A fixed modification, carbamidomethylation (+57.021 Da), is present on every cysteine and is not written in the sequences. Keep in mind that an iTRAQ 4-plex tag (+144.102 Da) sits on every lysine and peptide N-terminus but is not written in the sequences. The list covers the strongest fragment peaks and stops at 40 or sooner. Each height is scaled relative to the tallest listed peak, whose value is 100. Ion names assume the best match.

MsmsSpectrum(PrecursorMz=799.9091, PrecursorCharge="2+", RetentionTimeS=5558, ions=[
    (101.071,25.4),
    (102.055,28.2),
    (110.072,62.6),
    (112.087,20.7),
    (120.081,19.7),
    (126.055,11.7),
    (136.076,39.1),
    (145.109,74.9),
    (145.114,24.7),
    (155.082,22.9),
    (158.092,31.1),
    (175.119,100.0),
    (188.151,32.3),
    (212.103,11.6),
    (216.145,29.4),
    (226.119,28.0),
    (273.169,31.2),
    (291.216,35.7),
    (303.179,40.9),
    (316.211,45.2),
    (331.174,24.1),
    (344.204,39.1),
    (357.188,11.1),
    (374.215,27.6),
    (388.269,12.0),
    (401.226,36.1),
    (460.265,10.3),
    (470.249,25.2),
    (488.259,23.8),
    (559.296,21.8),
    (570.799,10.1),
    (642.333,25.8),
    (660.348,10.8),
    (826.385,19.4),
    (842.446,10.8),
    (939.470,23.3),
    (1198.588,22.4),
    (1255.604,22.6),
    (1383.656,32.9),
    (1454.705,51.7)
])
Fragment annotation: 175.119 = y1 +R; 303.179 = y3 +GA; 374.215 = y4 +A; 826.385 = y8; 939.470 = y9 +L; 470.249 = y9++; 1198.588 = y12 +SAT; 1255.604 = y13 +G; 1383.656 = y15 +GA; 216.145 = b1 +A; 273.169 = b2 +G; 344.204 = b3 +A; 401.226 = b4 +G; 488.259 = b5 +S; 559.296 = b6 +A; 660.348 = b7 +T; 158.092 = y1-NH3; 357.188 = y4-NH3; 642.333 = b7-H2O; 842.446 = b9-H2O; 188.151 = a1; 316.211 = a3; 460.265 = a5; 112.087 = imm R-NH3; 136.076 = imm Y; 145.109 = cleaved tag
Interpretation: AGAGSATLSMAYAGAR (confidence 99%)
PTMs: only the fixed ones; Molecular formula: C64[13C]3H111N20[15N]O22S; Theoretical neutral mass: 1597.8004 Da; Error: +2.0 ppm; Intensity explained: 69%; Bonds covered: 11 of 15; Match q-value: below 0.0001; From protein: Malate dehydrogenase, mitochondrial (Mdh2, P08249); Location: 242-257; Neutral mass: 1597.804 Da; Order taken from the database: S9-Y12, G14-A15

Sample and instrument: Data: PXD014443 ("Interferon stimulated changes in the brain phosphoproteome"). Sample species: Mus musculus. Protease used: trypsin. Source instrument: Q Exactive.